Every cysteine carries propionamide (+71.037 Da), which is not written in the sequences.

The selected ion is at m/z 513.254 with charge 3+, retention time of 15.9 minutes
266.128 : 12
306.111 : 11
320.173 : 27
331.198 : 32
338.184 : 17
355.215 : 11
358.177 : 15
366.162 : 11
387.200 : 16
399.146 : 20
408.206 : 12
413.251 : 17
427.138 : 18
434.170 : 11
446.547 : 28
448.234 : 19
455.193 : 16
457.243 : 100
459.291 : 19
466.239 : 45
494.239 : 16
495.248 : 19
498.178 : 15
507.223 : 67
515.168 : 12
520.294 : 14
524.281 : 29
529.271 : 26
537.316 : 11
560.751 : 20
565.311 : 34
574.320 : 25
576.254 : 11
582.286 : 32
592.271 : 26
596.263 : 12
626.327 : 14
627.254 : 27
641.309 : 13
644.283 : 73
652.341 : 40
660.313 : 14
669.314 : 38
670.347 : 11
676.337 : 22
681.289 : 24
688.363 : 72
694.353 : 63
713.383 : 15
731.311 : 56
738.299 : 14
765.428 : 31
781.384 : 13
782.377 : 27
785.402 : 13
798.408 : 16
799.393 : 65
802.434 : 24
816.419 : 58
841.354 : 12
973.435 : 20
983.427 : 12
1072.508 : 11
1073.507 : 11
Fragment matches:
* 507.223 = y4
* 644.283 = y5
* 731.311 = y6
* 366.162 = y6++
* 973.435 = y8
* 1072.508 = y9
* 669.314 = y11++
* 446.547 = y11+++
* 338.184 = b3
* 466.239 = b4
* 565.311 = b5
* 694.353 = b6
* 627.254 = y5-NH3
* 592.271 = y10-NH3++
* 660.313 = y11-H2O++
* 320.173 = b3-H2O
* 448.234 = b4-H2O
* 676.337 = b6-H2O
* 537.316 = a5
* 399.146 = int SHC
* 427.138 = int HCD
* 494.239 = int HQVE
* 498.178 = int HCDA
* 1073.507 = y9 13C
Likeliest peptide: SLHQVEISHCDAK
Chance of being right: 0.99
Modifications: only the fixed ones; Formula: C64H104N20O22S; Calculated monoisotopic mass: 1536.7355 Da; Share of listed intensity explained: 42%; Backbone bonds with an ion: 8 of 12; Precursor neutral mass: 1536.740 Da; Order not shown by the fragments: S1-L2, C10-K13

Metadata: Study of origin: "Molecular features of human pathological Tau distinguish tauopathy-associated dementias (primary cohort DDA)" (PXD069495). Derived from Homo sapiens. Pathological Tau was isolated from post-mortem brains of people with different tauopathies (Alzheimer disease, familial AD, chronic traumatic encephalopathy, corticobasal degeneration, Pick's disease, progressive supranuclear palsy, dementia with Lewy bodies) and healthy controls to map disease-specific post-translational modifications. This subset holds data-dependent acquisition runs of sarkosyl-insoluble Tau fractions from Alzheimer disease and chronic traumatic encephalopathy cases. Sample details: material: cerebral cortex; clinical group: chronic traumatic encephalopathy; extract: sarkosyl-insoluble fraction. Protease for the digest: trypsin. Instrument = timsTOF Pro.